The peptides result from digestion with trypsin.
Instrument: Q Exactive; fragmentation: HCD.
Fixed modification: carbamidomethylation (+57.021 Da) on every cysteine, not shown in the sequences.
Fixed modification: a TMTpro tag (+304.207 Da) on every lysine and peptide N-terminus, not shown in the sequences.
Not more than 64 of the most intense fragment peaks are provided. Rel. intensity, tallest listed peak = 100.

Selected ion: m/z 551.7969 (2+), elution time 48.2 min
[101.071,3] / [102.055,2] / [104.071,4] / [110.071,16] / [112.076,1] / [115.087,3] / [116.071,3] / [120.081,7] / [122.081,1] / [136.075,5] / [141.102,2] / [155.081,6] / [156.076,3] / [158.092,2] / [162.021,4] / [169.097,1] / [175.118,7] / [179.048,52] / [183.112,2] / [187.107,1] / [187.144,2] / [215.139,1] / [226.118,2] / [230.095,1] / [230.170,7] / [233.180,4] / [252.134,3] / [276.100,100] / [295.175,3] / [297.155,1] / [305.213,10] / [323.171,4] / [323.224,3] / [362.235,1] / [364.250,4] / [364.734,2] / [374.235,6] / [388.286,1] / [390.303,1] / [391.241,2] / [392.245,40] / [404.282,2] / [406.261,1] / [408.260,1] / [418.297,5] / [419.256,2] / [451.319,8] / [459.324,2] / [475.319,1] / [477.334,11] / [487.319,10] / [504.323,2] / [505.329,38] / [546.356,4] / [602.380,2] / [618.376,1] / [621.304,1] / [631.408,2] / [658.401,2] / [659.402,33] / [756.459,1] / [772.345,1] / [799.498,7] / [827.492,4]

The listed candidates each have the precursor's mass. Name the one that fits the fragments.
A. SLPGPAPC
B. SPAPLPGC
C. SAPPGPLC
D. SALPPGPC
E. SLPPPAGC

Option A.

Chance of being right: 0.99
Ion assignments: 179.048 is y1, 276.100 is y2, 392.245 is b1, 505.329 is b2, 602.380 is b3, 659.402 is b4, 756.459 is b5, 827.492 is b6, 487.319 is b2-H2O, 364.250 is a1, 477.334 is a2, 631.408 is a4, 799.498 is a6, 141.102 is internal PA-CO, 155.081 is internal PG, 169.097 is internal PA, 226.118 is internal GPA, 252.134 is internal PGP, 323.171 is internal PGPA, 305.213 is tag ion